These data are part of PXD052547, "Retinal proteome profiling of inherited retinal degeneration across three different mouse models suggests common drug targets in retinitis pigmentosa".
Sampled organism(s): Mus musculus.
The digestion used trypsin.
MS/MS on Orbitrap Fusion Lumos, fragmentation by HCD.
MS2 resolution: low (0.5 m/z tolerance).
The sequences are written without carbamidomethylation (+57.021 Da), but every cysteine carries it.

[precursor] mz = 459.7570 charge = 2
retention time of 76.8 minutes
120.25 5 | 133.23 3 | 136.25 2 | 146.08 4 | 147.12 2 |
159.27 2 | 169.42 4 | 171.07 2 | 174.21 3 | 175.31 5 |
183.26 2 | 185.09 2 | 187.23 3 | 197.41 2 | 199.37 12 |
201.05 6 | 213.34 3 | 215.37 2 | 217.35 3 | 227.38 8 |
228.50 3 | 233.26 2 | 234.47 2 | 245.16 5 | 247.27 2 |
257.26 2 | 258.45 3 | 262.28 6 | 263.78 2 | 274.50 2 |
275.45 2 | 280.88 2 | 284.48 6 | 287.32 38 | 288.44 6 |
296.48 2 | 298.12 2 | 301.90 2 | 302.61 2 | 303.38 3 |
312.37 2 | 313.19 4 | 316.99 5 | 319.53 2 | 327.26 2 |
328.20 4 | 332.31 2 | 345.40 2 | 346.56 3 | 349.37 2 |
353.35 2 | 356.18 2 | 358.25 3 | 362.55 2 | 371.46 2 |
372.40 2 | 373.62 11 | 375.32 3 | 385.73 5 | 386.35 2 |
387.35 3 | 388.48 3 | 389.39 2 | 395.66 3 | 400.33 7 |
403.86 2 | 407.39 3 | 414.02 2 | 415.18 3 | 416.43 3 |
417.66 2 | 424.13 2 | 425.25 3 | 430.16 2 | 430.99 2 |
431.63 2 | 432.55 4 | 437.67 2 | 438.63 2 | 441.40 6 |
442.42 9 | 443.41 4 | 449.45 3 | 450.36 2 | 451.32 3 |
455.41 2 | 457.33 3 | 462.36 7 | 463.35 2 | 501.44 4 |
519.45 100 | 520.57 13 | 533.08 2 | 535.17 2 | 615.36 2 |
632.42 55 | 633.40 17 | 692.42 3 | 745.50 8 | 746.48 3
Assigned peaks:
175.31,y(1)
262.28,y(2)
375.32,y(3)
462.36,y(4)
519.45,y(5)
632.42,y(6)
745.50,y(7)
373.62,y(7)^2
174.21,b(1)
287.32,b(2)
400.33,b(3)
457.33,b(4)
146.08,a(1)
463.35,y(4) 13C
520.57,y(5) 13C
633.40,y(6) 13C
746.48,y(7) 13C
Assignment: [Acetyl]-MILGSLSR
Confidence: 0.99
Mods: acetylation on the N-terminus; Elemental formula: C39H71N11O12S; Calculated monoisotopic mass: 917.5004 Da; Intensity explained: 54%; Bond coverage: 7 of 7; Protein: Zinc finger protein 385A (Znf385a, Q8VD12); Position in protein: 1-8; Measured neutral mass: 917.499 Da; Residues the ladder does not order: none